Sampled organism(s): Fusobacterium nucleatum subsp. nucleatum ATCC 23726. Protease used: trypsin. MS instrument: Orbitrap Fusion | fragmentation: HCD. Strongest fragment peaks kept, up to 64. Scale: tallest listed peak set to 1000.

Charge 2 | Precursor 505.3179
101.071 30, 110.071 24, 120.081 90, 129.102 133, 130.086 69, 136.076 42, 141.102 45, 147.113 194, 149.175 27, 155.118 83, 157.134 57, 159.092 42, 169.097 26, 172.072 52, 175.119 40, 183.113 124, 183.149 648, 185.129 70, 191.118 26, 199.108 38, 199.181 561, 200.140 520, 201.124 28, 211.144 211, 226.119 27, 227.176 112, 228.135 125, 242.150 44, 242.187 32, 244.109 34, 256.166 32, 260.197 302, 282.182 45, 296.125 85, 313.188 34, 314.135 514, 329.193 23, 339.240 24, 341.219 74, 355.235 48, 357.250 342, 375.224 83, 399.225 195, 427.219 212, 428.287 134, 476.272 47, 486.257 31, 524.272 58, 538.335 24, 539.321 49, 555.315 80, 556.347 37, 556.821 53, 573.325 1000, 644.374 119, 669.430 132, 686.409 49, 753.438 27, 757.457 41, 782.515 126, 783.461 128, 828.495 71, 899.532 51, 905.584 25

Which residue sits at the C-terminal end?
It is lysine (K).

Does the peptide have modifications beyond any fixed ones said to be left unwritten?
No.

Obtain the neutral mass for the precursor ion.
1008.621 Da, found by subtracting 1.00728 from the m/z and multiplying the difference by 2.

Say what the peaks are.
147.113 y1
260.197 y2
375.224 y3
476.272 y4
573.325 y5
686.409 y6
783.461 y7
227.176 b2
129.102 y1-H2O
130.086 y1-NH3
242.187 y2-H2O
555.315 y5-H2O
199.181 a2
296.125 int(PTD-H2O)
314.135 int(PTD)
427.219 int(IPTD)
524.272 int(PIPTD)

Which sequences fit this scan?
IIPIPTDIK (confident, 99%)

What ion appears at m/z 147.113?
You are looking at y1 at m/z 147.113, which corresponds to the last residue (K), charge 1+.

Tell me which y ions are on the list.
y1, y2, y3, y4, y5, y6 and y7.